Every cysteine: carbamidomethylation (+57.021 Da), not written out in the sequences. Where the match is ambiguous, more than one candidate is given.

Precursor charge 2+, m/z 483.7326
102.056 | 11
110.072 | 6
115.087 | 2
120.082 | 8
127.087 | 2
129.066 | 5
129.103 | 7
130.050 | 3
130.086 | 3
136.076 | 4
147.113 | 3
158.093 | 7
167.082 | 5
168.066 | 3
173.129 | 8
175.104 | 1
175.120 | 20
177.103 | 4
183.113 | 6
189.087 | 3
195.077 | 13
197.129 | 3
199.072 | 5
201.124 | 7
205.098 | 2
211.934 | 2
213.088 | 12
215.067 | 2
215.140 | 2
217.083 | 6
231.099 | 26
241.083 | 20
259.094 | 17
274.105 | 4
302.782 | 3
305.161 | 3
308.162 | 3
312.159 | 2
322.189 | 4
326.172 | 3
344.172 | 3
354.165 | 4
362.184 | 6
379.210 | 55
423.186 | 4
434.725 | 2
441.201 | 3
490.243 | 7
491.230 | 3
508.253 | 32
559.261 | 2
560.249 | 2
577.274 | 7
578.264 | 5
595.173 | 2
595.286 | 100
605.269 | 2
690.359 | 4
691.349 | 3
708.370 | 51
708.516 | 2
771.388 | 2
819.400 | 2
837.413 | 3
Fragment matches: y5 at 595.286 | y3 at 379.210 | y6 at 708.370 | y4 at 508.253 | a2 at 231.099 | b2-H2O at 241.083 | y1 at 175.120 | b2 at 259.094 | a1 at 102.056 | imm(F) at 120.082 | internal LS-CO at 173.129 | internal LS at 201.124 | y5-H2O at 577.274 | y1-NH3 at 158.093 | y4-H2O at 490.243 | internal LS-H2O at 183.113 | internal SE at 217.083 | y3-NH3 at 362.184 | internal SE-H2O at 199.072 | y5-NH3 at 578.264 | y6-H2O at 690.359 | y2 at 322.189 | b3-H2O at 354.165 | internal SEG at 274.105 | internal GF-CO at 177.103 | y4-NH3 at 491.230 | b4-H2O at 441.201 | y6-NH3 at 691.349 | internal SE-CO at 189.087 | y7 at 837.413 | y2-NH3 at 305.161 | internal GF at 205.098 | y7-H2O at 819.400
Best hit: EELSEGFR, probability 99%
Modifications: none
Elemental formula: C41H63N11O16
Calculated monoisotopic mass: 965.4454 Da
Precursor mass error: +5.4 ppm
Intensity explained: 81%
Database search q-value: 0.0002
Neutral mass: 965.451 Da

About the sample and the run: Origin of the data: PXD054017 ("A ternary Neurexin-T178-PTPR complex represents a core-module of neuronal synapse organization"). The study covers Mus musculus and Rattus norvegicus. Digest: trypsin. Method used for fragmentation: HCD.